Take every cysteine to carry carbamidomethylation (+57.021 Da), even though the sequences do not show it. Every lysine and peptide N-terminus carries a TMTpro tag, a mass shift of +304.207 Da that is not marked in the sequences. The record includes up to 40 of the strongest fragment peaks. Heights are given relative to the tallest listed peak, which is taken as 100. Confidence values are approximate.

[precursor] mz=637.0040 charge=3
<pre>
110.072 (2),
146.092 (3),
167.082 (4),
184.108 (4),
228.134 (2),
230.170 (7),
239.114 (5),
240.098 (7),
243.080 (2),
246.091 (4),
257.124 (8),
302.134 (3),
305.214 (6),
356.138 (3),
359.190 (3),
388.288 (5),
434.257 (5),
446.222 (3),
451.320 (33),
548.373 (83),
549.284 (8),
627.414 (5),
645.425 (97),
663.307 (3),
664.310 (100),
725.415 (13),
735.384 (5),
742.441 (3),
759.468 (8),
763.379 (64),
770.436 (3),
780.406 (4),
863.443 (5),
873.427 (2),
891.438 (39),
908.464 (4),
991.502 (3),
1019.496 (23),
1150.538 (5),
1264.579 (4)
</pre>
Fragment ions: 451.320 -> y1+ +K | 548.373 -> y2+ +P | 645.425 -> y3+ +P | 759.468 -> y4+ +N | 434.257 -> b1+ +E | 549.284 -> b2+ +D | 664.310 -> b3+ +D | 763.379 -> b4+ +V | 891.438 -> b5+ +Q | 1019.496 -> b6+ +Q | 1150.538 -> b7+ +M | 1264.579 -> b8+ +N | 627.414 -> y3-H2O+ | 742.441 -> y4-NH3+ | 873.427 -> b5-H2O+ | 735.384 -> a4+ | 863.443 -> a5+ | 991.502 -> a6+ | 228.134 -> internal VQ | 246.091 -> internal MN | 257.124 -> internal QQ | 305.214 -> intact tag
Candidates:
1. EDDVQQMNPPK	0.99
Formula: C69[13C]14H135N17[15N]4O27S
Calculated mass: 1907.9908 Da
From protein: Myosin heavy chain, cardiac muscle isoform isoform X3 (LOC103050634, A0A9F2QWV4)
Taxon: Python bivittatus
Neutral mass: 1907.990 Da
Order taken from the database: none

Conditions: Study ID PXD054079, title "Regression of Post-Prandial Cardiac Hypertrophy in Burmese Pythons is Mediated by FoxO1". Sample organism: Python bivittatus. Recorded for this sample: material: heart ventricle tissue; mixed: pooled feeding timepoints (TMT multiplex). Protein digestion was performed with trypsin. Spectrometer: Q Exactive HF-X. These are deconvoluted peaks, so an ion of higher charge, the precursor included, can appear at its 1+ m/z.